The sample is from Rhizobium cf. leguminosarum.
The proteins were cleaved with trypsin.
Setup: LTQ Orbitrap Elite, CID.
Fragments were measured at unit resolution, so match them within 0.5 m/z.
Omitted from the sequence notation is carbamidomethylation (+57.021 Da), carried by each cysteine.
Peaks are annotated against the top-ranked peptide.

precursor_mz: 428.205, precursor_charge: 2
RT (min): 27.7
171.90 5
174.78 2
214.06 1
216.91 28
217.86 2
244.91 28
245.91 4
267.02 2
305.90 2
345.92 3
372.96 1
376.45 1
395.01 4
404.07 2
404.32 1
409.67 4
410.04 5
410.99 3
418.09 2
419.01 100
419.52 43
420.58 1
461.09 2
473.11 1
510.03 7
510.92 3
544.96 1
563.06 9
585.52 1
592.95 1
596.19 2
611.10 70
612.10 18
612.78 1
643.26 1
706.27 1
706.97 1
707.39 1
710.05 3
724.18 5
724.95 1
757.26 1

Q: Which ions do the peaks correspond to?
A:
419.01: parent-H2O++
611.10: y5+
244.91: b2+
216.91: a2+
612.10: y5+ isotope
510.03: y4+
724.18: y6+
395.01: y3+
345.92: b3+
510.92: y4+ isotope
305.90: y5++

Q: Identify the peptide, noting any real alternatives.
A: MLTDYGR
Est. probability: 99%